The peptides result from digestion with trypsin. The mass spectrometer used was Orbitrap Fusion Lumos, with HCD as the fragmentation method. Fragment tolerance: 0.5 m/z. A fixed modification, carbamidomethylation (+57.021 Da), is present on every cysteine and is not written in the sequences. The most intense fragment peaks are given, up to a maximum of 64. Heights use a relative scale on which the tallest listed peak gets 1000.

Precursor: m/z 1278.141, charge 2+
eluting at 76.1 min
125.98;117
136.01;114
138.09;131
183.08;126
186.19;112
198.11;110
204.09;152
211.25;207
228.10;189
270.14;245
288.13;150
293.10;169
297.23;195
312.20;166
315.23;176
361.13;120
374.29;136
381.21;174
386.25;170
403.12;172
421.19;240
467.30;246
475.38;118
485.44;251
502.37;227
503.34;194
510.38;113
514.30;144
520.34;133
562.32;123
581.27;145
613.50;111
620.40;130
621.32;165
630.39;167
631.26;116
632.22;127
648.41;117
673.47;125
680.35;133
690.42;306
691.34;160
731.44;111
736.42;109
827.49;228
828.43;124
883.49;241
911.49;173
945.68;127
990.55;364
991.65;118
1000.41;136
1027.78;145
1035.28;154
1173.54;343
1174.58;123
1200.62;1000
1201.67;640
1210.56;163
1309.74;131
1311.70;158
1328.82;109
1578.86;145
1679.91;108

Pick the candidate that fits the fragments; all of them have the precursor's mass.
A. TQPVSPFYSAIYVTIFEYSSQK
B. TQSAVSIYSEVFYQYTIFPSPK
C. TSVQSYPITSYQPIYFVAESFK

Final answer: C, TSVQSYPITSYQPIYFVAESFK. Count the b and y ions that match: 1 for A, 2 for B and 13 for C.

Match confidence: 99%
Assignments: imm Y 136.01; b(3)-18 270.14; b(3) 288.13; y(3) 381.21; a(5) 475.38; b(5) 503.34; y(4) 510.38; y(5) 581.27; b(6)-18 648.41; y(6) 680.35; y(7) 827.49; y(7) isotope 828.43; y(16)(2+) 945.68; y(8) 990.55; y(8) isotope 991.65; y(10) 1200.62; y(10) isotope 1201.67; b(11)-17 1210.56; y(11)-17 1311.70; y(11) 1328.82; y(13) 1578.86; y(14) 1679.91